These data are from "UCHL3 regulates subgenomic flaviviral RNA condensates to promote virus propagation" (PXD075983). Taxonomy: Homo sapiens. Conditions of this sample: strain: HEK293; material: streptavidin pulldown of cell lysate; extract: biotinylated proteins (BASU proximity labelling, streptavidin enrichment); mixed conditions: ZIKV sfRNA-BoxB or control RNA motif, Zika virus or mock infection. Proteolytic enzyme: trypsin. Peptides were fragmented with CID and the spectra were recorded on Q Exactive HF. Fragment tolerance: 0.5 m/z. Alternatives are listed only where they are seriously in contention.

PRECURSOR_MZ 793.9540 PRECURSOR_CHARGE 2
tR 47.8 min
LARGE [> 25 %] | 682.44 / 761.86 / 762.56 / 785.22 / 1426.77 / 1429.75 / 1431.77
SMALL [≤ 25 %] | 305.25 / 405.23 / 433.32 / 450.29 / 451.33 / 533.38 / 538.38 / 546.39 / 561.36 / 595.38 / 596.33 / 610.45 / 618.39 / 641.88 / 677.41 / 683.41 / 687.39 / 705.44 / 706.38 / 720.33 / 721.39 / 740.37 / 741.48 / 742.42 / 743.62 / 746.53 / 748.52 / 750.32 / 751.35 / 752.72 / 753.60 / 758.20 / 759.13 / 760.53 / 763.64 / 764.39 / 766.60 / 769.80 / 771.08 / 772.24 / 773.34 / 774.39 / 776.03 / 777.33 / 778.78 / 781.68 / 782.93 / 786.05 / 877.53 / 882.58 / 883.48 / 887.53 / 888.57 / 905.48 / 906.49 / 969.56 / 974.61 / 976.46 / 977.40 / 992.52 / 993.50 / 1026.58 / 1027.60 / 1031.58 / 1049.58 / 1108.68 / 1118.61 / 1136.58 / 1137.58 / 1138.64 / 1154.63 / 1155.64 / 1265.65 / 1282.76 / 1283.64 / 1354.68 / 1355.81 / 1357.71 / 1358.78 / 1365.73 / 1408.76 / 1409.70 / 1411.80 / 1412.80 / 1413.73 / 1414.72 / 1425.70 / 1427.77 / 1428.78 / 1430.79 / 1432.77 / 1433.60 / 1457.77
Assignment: (+304.21)-QQGSSLSGSK(+304.21)
Certainty: 99%
Mods: a TMTpro tag on the N-terminus and a TMTpro tag on K10
Molecular formula: C54[13C]14H117N15[15N]4O23
Theoretical neutral mass: 1585.8921 Da
Precursor mass error: +0.9 ppm
Share of listed intensity explained: 39%
Cleavages seen: 8 of 9
Protein: ARF GTPase-activating protein GIT2 (GIT2, Q14161)
Location: 357-366
Taxon: Homo sapiens
Measured neutral mass: 1585.893 Da
Order taken from the database: S5-L6
Fragment assignments: precursor-H2O^2+ at 785.22, y4 at 682.44, y8 at 1026.58, y9 at 1154.63, b1 at 433.32, b6 at 905.48, b7 at 992.52, y3 at 595.38, b2 at 561.36, y9-NH3 at 1137.58, y6 at 882.58, y1 at 451.33, b4 at 705.44, b9 at 1136.58, y7 at 969.56, b6-H2O at 887.53, b8 at 1049.58, b5-H2O at 774.39, b3 at 618.39, y9 isotope at 1155.64, a5 at 764.39, y8 isotope at 1027.60, y2 at 538.38, b6 isotope at 906.49, a6 at 877.53, y4 isotope at 683.41, b7 isotope at 993.50, a4 at 677.41, y3 isotope at 596.33, a2 at 533.38, b7-H2O at 974.61, b9-H2O at 1118.61, b4-H2O at 687.39, y6 isotope at 883.48, b4 isotope at 706.38, y9-NH3 isotope at 1138.64, b8-H2O at 1031.58